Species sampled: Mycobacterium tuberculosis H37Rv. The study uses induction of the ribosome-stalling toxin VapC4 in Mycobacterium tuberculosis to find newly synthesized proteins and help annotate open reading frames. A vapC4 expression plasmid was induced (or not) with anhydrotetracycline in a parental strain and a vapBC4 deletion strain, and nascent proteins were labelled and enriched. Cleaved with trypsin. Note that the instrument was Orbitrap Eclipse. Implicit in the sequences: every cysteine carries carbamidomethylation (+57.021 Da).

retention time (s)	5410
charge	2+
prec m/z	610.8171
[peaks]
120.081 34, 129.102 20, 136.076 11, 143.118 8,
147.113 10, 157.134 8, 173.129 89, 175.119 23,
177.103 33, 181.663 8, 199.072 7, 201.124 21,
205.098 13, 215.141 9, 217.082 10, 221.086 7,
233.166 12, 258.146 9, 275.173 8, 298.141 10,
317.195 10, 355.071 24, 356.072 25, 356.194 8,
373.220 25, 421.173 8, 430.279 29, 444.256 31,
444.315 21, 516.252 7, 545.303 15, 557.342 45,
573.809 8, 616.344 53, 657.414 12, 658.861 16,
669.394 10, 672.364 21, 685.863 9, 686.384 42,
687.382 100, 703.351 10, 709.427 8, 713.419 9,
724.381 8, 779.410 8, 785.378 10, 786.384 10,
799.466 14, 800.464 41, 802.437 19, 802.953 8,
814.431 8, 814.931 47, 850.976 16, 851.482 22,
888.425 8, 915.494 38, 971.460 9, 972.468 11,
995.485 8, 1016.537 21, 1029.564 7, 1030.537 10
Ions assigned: 175.119 = y1 +R | 317.195 = y3 +AA | 430.279 = y4 +I | 545.303 = y5 +D | 616.344 = y6 +A | 687.382 = y7 +A | 800.464 = y8 +L | 915.494 = y9 +D | 1016.537 = y10 +T | 205.098 = b2 +GF | 421.173 = b4 +TD | 516.252 = b5-H2O | 177.103 = a2 | 120.081 = immonium F
Interpretation: GFTDLAADIAAR
Confidence in the match: high
Modifications: none; Molecular formula: C53H85N15O18; Monoisotopic mass: 1219.6197 Da; From protein: Probable 5-oxoprolinase OplA (5-oxo-L-prolinase) (Pyroglutamase) (5-OPASE) (oplA, P95223); Organism: Mycobacterium tuberculosis; Neutral mass: 1219.620 Da